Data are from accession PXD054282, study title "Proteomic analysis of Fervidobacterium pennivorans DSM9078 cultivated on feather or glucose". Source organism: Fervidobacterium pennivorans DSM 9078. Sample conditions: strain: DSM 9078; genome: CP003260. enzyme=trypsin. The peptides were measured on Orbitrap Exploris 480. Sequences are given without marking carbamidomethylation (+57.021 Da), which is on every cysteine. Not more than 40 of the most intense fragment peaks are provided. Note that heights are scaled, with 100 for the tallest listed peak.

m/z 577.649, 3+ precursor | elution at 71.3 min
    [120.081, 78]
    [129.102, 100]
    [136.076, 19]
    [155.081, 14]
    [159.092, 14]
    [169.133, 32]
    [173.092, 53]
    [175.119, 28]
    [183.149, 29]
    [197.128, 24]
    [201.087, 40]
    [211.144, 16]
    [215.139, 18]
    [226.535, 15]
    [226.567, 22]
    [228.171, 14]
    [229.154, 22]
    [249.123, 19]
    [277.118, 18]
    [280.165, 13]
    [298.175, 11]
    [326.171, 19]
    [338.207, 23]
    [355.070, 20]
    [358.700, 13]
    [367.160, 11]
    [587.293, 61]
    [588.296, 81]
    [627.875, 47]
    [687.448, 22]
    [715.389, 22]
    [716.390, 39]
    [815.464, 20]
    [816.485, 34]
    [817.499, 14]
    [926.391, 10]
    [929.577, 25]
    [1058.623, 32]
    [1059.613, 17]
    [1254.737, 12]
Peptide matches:
1. AEFEPVELEGTIIKR - 99%
PTMs: none; Monoisotopic mass: 1729.9251 Da; Matched intensity: 35%; Bonds covered: 7 of 14; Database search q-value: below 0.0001; From protein: DNA ligase (ligA, H9UB41); Position in protein: 336-350; Species: Fervidobacterium pennivorans; Neutral mass: 1729.925 Da; Termini: one end was not made by the enzyme; Order taken from the database: A1-E2, F3-E4, P5-V6, G10-K14
Marked peaks:
| m/z | ion |
|---|---|
| 120.081 | imm. F |
| 173.092 | a2 |
| 175.119 | y1 |
| 201.087 | b2 |
| 326.171 | int(EPV) |
| 627.875 | y11 2+ |
| 687.448 | y6 |
| 816.485 | y7 |
| 929.577 | y8 |
| 1058.623 | y9 |
| 1254.737 | y11 |